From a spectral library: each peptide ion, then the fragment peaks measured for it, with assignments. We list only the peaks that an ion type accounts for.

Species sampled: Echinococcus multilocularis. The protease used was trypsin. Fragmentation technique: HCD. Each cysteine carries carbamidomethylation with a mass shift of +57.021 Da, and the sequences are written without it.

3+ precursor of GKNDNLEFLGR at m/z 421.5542
102.055	36	immonium E
112.087	9	immonium R-NH3
120.081	82	immonium F
143.118	8	int. LG-CO
158.092	17	y1-NH3
169.098	4	b2-NH3
171.113	6	int. LG
175.119	55	y1
186.124	10	b2
215.114	19	y2-NH3
230.078	6	int. ND
232.141	46	y2
233.165	19	int. FL-CO
243.135	4	int. LE
249.125	6	int. EF-CO
261.162	6	int. FL
272.172	7	a3
277.119	6	int. EF
302.659	16	y5-NH3^2
328.198	11	y3-NH3
344.120	7	int. NDN
345.225	45	y3
415.192	11	b4
492.293	100	y4
512.212	12	b5-NH3
529.237	17	b5
621.333	32	y5
642.323	8	b6
Confidence: 90%
Could also be: KGNDNLEFLGR (5%)